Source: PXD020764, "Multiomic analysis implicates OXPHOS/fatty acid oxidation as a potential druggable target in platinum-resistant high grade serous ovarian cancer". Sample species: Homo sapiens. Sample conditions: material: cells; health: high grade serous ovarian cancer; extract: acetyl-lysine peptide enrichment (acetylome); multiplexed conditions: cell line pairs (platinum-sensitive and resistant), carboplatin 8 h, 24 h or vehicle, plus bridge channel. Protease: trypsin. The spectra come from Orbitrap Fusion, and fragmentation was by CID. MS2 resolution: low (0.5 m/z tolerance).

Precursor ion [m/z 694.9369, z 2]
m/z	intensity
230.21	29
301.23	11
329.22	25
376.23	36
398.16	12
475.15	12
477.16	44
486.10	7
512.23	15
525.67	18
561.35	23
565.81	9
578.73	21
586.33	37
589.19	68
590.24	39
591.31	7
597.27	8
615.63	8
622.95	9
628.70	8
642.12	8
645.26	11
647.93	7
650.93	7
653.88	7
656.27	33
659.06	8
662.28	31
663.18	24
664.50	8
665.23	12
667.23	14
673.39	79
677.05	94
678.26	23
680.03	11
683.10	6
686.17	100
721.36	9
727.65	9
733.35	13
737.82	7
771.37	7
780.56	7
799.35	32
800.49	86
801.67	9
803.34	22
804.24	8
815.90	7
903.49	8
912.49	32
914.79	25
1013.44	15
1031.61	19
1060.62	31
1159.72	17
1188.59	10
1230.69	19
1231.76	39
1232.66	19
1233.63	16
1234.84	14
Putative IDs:
#1 (tmt)-QGAK(ac)FPIK(tmt) | 98%
Modifications: a TMT 6/10/11-plex tag on the N-terminus, acetylation on K4 and a TMT 6/10/11-plex tag on K8
Molecular formula: C60[13C]8H111N13[15N]2O15
Monoisotopic mass: 1387.8593 Da
Error: -0.0 ppm
Explained intensity: 22%
Bonds covered: 5 of 7
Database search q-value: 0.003
Residues whose order the peaks leave open: G2-A3, P6-I7
Annotated peaks: 376.23: y1 | 586.33: y3 | 733.35: y4 | 903.49: y5 | 1031.61: y7 | 486.10: b3 | 656.27: b4 | 803.34: b5 | 1013.44: b7 | 398.16: b2-NH3 | 686.17: precursor-H2O++ | 804.24: b5 isotope